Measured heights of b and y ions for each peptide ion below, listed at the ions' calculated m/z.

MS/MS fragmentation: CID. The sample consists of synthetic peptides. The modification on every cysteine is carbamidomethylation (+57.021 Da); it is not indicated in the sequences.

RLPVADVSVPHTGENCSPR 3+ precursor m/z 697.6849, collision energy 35
	[233.660,103] (b4++)
	[272.172,412] (y2+)
	[326.692,206] (b6++)
	[359.204,309] (y3+)
	[376.227,206] (b7++)
	[381.664,206] (y6++)
	[410.174,103] (y7++)
	[419.743,515] (b8++)
	[460.698,619] (y8++)
	[466.314,515] (b4+)
	[469.277,206] (b9++)
	[517.803,206] (b10++)
	[519.234,309] (y4+)
	[529.228,928] (y9++)
	[537.351,721] (b5+)
	[577.754,9999] (y10++)
	[586.333,2062] (b11++)
	[627.288,1134] (y11++)
	[633.277,2062] (y5+)
	[636.857,2165] (b12++)
	[652.378,5361] (b6+)
	[665.367,3195] (b13++)
	[670.804,1959] (y12++)
	[720.338,3093] (y13++)
	[729.889,721] (b14++)
	[751.446,825] (b7+)
	[762.320,515] (y6+)
	[777.852,309] (y14++)
	[786.910,619] (b15++)
	[813.370,721] (y15++)
	[819.341,2885] (y7+)
	[838.478,1649] (b8+)
	[862.905,619] (y16++)
	[866.925,206] (b16++)
	[910.441,1546] (b17++)
	[911.431,515] (y17++)
	[920.389,3401] (y8+)
	[937.547,9276] (b9+)
	[958.968,412] (b18++)
	[967.973,515] (y18++)
	[1034.599,206] (b10+)
	[1057.448,928] (y9+)
	[1154.501,3298] (y10+)

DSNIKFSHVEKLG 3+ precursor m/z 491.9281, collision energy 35
	[189.123,741] (y2+)
	[203.066,1482] (b2+)
	[317.109,2963] (b3+)
	[341.698,3702] (y6++)
	[385.214,1482] (y7++)
	[430.193,1482] (b4+)
	[446.261,5185] (y4+)
	[458.748,5926] (y8++)
	[465.227,8887] (b8++)
	[514.762,1851] (b9++)
	[522.795,9258] (y9++)
	[545.329,7404] (y5+)
	[579.283,6297] (b10++)
	[636.359,9999] (y11++)
	[643.330,2222] (b11++)
	[679.875,1111] (y12++)
	[682.388,1111] (y6+)
	[699.872,741] (b12++)
	[705.357,741] (b6+)
	[769.420,370] (y7+)
	[792.389,1482] (b7+)
	[916.489,1111] (y8+)
	[929.448,741] (b8+)
	[1028.516,370] (b9+)

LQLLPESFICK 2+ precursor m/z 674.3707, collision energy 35
	[242.150,1700] (b2+)
	[307.143,100] (y2+)
	[355.234,3200] (b3+)
	[440.715,1000] (y7++)
	[468.318,2199] (b4+)
	[567.296,100] (y4+)
	[617.829,200] (y10++)
	[654.328,200] (y5+)
	[880.423,9999] (y7+)
	[993.507,1999] (y8+)
	[1041.598,200] (b9+)
	[1106.591,3000] (y9+)
	[1201.629,200] (b10+)

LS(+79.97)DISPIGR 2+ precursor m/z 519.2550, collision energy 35
	[175.119,400] (y1+)
	[232.140,900] (y2+)
	[265.158,200] (y5++)
	[281.090,700] (b2+)
	[321.700,200] (y6++)
	[345.224,400] (y3+)
	[379.214,500] (y7++)
	[396.117,1000] (b3+)
	[442.277,7900] (y4+)
	[462.713,1100] (y8++)
	[509.201,3899] (b4+)
	[529.309,9999] (y5+)
	[596.233,1200] (b5+)
	[642.393,1400] (y6+)
	[757.420,1200] (y7+)
	[806.370,300] (b7+)
	[863.391,200] (b8+)
	[924.419,700] (y8+)

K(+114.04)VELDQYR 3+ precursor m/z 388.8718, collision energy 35
	[169.595,100] (y2++)
	[171.610,600] (b2++)
	[175.119,2199] (y1+)
	[233.624,2800] (y3++)
	[236.132,1300] (b3++)
	[291.138,3701] (y4++)
	[292.674,1400] (b4++)
	[338.182,9999] (y2+)
	[342.214,4799] (b2+)
	[347.680,5600] (y5++)
	[350.187,8798] (b5++)
	[412.201,2099] (y6++)
	[414.217,5698] (b6++)
	[461.735,400] (y7++)
	[466.241,8598] (y3+)
	[471.256,5800] (b3+)
	[495.748,800] (b7++)
	[581.268,3701] (y4+)
	[584.340,2300] (b4+)
	[694.352,1400] (y5+)
	[699.367,1500] (b5+)
	[823.394,100] (y6+)

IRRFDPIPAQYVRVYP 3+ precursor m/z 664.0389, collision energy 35
	[213.650,200] (b3++)
	[344.698,9999] (b5++)
	[426.294,100] (b3+)
	[449.767,500] (b7++)
	[533.811,100] (b9++)
	[546.795,200] (y9++)
	[597.841,200] (b10++)
	[633.372,200] (y5+)
	[688.389,200] (b5+)
	[796.435,100] (y6+)
	[898.526,100] (b7+)
	[924.494,100] (y7+)
	[938.023,100] (b15++)
	[939.013,100] (y15++)
	[995.531,100] (y8+)
	[1092.584,700] (y9+)
	[1302.720,2900] (y11+)

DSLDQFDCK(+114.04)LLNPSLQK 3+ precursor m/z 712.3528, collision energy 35
	[275.171,200] (y2+)
	[286.674,100] (y5++)
	[316.150,400] (b3+)
	[343.695,300] (y6++)
	[388.255,200] (y3+)
	[400.237,400] (y7++)
	[431.177,900] (b4+)
	[456.779,400] (y8++)
	[475.287,300] (y4+)
	[559.236,1500] (b5+)
	[572.340,7699] (y5+)
	[577.848,1600] (y9++)
	[612.253,1500] (b9++)
	[657.864,1500] (y10++)
	[668.796,4499] (b10++)
	[686.383,9999] (y6+)
	[725.338,1899] (b11++)
	[782.359,1899] (b12++)
	[788.911,5600] (y12++)
	[799.467,5400] (y7+)
	[821.331,1400] (b7+)
	[830.885,200] (b13++)
	[852.941,3701] (y13++)
	[874.401,700] (b14++)
	[910.454,5097] (y14++)
	[912.551,2099] (y8+)
	[930.943,600] (b15++)
	[966.996,3798] (y15++)
	[981.362,1400] (b8+)
	[994.973,1000] (b16++)
	[1010.512,300] (y16++)
	[1154.689,100] (y9+)
	[1223.500,300] (b9+)
	[1336.584,400] (b10+)
	[1449.668,200] (b11+)
	[1563.711,100] (b12+)

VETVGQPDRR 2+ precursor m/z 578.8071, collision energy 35
	[175.119,1500] (y1+)
	[229.118,800] (b2+)
	[330.166,800] (b3+)
	[331.220,9999] (y2+)
	[364.694,400] (y6++)
	[414.228,400] (y7++)
	[429.234,500] (b4+)
	[464.752,7499] (y8++)
	[486.256,200] (b5+)
	[529.273,300] (y9++)
	[543.300,900] (y4+)
	[614.314,2600] (b6+)
	[711.367,2199] (b7+)
	[728.380,300] (y6+)
	[826.394,4399] (b8+)
	[827.448,1400] (y7+)
	[982.495,1200] (b9+)

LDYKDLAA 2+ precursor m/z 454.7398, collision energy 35
	[161.092,500] (y2+)
	[229.118,3999] (b2+)
	[274.176,100] (y3+)
	[340.684,400] (y6++)
	[374.697,300] (b6++)
	[389.203,1200] (y4+)
	[392.182,600] (b3+)
	[398.198,600] (y7++)
	[410.216,6498] (b7++)
	[517.298,1200] (y5+)
	[520.277,300] (b4+)
	[635.304,200] (b5+)
	[680.361,9999] (y6+)
	[748.388,2099] (b6+)
	[795.388,1800] (y7+)
	[819.425,5000] (b7+)

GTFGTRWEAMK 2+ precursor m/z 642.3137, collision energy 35
	[278.153,1800] (y2+)
	[349.190,3701] (y3+)
	[461.234,300] (y7++)
	[464.214,200] (b5+)
	[468.222,200] (b8++)
	[478.233,800] (y4+)
	[489.745,1600] (y8++)
	[503.741,600] (b9++)
	[563.279,6401] (y9++)
	[569.261,700] (b10++)
	[613.803,2199] (y10++)
	[620.315,3300] (b6+)
	[664.312,1100] (y5+)
	[806.394,900] (b7+)
	[820.413,600] (y6+)
	[921.461,500] (y7+)
	[935.437,7997] (b8+)
	[978.483,2600] (y8+)
	[1006.474,8100] (b9+)
	[1125.551,900] (y9+)
	[1137.515,9999] (b10+)

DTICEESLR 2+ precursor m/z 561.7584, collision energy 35
	[175.119,500] (y1+)
	[217.082,800] (b2+)
	[288.203,700] (y2+)
	[330.166,700] (b3+)
	[375.235,1899] (y3+)
	[397.179,1300] (y6++)
	[453.721,8398] (y7++)
	[490.197,1300] (b4+)
	[504.278,2600] (y4+)
	[619.239,800] (b5+)
	[633.320,3701] (y5+)
	[748.282,800] (b6+)
	[793.351,9999] (y6+)
	[835.314,300] (b7+)
	[906.435,1899] (y7+)
	[948.398,300] (b8+)

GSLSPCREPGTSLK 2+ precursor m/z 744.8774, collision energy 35
	[258.145,833] (b3+)
	[260.197,833] (y2+)
	[345.177,1042] (b4+)
	[347.229,1042] (y3+)
	[442.230,417] (b5+)
	[444.206,1042] (b8++)
	[448.277,625] (y4+)
	[492.732,417] (b9++)
	[505.298,417] (y5+)
	[521.243,208] (b10++)
	[524.266,417] (y9++)
	[571.767,1250] (b11++)
	[572.793,4582] (y10++)
	[602.260,8124] (b6+)
	[615.283,1875] (b12++)
	[616.309,5414] (y11++)
	[671.825,1459] (b13++)
	[672.851,1666] (y12++)
	[716.367,2291] (y13++)
	[731.393,625] (y7+)
	[758.361,1666] (b7+)
	[887.404,9999] (b8+)
	[984.457,625] (b9+)
	[1041.478,1042] (b10+)
	[1047.525,625] (y9+)
	[1142.526,1042] (b11+)
	[1144.578,4375] (y10+)
	[1229.558,1666] (b12+)
	[1231.610,1875] (y11+)
	[1342.642,2500] (b13+)
	[1344.694,417] (y12+)